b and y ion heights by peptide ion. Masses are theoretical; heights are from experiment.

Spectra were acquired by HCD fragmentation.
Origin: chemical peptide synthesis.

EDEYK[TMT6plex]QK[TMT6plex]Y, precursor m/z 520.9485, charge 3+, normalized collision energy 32
182.08|230 y1,
245.08|250 b2,
374.12|120 b3,
512.83|999 y4++,
539.34|709 y2,
594.36|639 y5++,
658.88|470 y6++,
667.40|829 y3,
690.38|80 b7++,
716.40|170 y7++,
894.44|60 b5

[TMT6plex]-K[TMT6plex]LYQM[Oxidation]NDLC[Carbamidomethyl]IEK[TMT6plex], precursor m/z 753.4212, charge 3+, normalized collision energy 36
294.22|184 b1++,
350.76|245 b2++,
376.28|693 y1,
389.72|20 y4++,
432.29|428 b3++,
496.32|775 b4++,
505.32|958 y2,
569.84|122 b5++,
587.43|224 b1,
618.40|673 y3,
626.86|61 b6++,
684.37|673 b7++,
700.51|143 b2,
740.92|143 b8++,
778.43|999 y4,
820.93|102 b9++,
863.58|143 b3,
877.47|20 b10++,
891.52|550 y5,
941.99|41 b11++,
991.63|184 b4,
1006.54|204 y6,
1120.59|224 y7,
1267.62|20 y8,
1367.74|41 b7,
1882.98|20 b11

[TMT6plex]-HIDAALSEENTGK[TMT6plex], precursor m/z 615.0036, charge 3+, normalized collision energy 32
267.68|40 y3++,
298.17|150 b3++,
333.69|689 b4++,
367.23|90 b1,
369.21|879 b5++,
376.28|310 y1,
425.75|190 b6++,
433.30|999 y2,
469.27|200 b7++,
480.31|80 b2,
533.79|70 b8++,
534.34|470 y3,
589.32|40 y9++,
595.34|200 b3,
598.31|90 b9++,
648.39|569 y4,
655.33|40 b10++,
666.38|240 b4,
705.86|40 b11++,
737.41|959 b5,
777.43|260 y5,
850.50|519 b6,
906.47|100 y6,
937.53|150 b7,
993.51|170 y7,
1066.57|120 b8,
1195.62|110 b9,
1309.66|40 b10